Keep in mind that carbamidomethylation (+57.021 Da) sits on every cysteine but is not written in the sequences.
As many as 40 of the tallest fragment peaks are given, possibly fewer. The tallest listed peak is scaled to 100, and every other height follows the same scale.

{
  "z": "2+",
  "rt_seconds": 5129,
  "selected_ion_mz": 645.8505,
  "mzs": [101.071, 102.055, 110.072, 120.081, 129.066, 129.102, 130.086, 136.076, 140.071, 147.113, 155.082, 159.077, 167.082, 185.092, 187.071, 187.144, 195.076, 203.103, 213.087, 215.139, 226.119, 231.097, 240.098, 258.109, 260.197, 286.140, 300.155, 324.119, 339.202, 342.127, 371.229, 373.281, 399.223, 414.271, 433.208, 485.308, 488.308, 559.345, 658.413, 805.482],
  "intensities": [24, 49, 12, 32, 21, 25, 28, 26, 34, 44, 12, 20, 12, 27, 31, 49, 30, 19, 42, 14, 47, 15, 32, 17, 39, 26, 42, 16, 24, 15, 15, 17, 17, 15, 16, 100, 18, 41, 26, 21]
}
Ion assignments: Q immonium (101.07) | E immonium (102.06) | y1-H2O (129.10) | y1-NH3 (130.09) | Y immonium (136.08) | y1 (147.11) | a2 (159.08) | b2 (187.07) | y2 (260.20) | b3 (300.16) | int. IPQ (339.20) | y3-NH3 (371.23) | y4 (485.31)
Assignment: DAIETYIPQLK
Probability: 0.99
Modifications: none | Monoisotopic mass: 1289.6867 Da | Precursor mass error: -0.2 ppm | Bonds covered: 5 of 10 | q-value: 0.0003 | Observed mass: 1289.686 Da
Probably mixed in: ETEQFVADLIK, charge 2, m/z 646.84; its peaks: b2 (231.10) | y3 (373.28) | y4 (488.31) | y5 (559.35) | y6 (658.41) | y7 (805.48)

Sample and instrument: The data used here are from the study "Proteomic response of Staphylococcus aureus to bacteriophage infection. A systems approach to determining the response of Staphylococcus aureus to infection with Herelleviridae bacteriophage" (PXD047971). Sampled organism(s): Staphylococcus aureus. The study asks how a phage-resistant clinical Staphylococcus aureus strain of sequence type 239 responds to infection with a Herelleviridae phage. Exponential cultures were either infected with phage vB_SauM-515A1 at MOI 10 or left uninfected for 30 min, in three biological replicates, and analysed by proteomics alongside transcriptomics. Cells were lysed with lysostaphin and deoxycholate, reduced with TCEP, alkylated with chloroacetamide, precipitated with chloroform-methanol, digested with trypsin and desalted on C18. Analysis was by nanoLC reversed-phase C18 on a Q Exactive HF-X with nano-ESI. Sample conditions: strain: SA191REV (sequence type 239); material: cells; medium: LB. Enzyme: trypsin.